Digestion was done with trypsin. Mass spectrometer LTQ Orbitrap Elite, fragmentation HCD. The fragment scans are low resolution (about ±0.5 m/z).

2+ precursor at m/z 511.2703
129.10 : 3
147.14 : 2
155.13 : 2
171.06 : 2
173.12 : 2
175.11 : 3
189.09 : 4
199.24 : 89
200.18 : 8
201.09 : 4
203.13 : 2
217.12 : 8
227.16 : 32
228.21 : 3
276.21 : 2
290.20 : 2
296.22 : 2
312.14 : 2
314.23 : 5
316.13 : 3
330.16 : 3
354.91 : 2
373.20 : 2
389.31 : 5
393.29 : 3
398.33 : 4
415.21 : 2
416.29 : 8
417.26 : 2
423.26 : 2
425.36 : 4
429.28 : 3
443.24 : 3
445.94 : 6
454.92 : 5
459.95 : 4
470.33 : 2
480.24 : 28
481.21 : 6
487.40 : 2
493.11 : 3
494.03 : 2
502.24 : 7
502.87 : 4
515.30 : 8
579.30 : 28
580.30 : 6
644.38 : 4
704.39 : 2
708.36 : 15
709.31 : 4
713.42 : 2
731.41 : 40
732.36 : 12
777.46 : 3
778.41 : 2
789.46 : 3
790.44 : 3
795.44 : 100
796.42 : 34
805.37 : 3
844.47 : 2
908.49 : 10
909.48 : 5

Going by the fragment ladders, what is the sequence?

Converting the precursor at m/z 511.2703 (2+) to neutral mass gives 1020.526 Da.

Start at 19.018 (water plus a proton) and follow the y series from the C-terminus:
y1 175.11: +156.09 = R
y2 276.21: +101.10 = T
y3 423.26: +147.05 = perhaps F, or M(+15.99)
y4 480.24: +56.98 = G
y5 579.30: +99.06 = V
y6 708.36: +129.06 = E
y7 795.44: +87.08 = S
y8 908.49: +113.05 = L/I
MH+ minus the last y ion: 113.04 = L/I

The b series is read from the N-terminus and starts from a proton (1.007):
b2 227.16: +226.15 = a gap that may be E + P, or L/I + L/I (this step gives no order)
b3 314.23: +87.07 = S
b4 443.24: +129.01 = E

Sequence with mass gaps: LLSEVG[gap 147.05]TR. L is written for L/I.

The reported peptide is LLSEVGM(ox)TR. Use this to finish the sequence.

M(ox) weighs 147.035, for the gap of 147.05.
Whole peptide: calculated 1020.527 Da, measured 1020.526.

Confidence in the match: 99%
Peak identities:
175.11	y1
199.24	a2
227.16	b2
276.21	y2
296.22	b3-H2O
314.23	b3
398.33	y7²⁺
423.26	y3
443.24	b4
480.24	y4
481.21	y4 M+1
502.24	parent-H2O²⁺
579.30	y5
580.30	y5 M+1
708.36	y6
709.31	y6 M+1
777.46	y7-H2O
795.44	y7
796.42	y7 M+1
908.49	y8
909.48	y8 M+1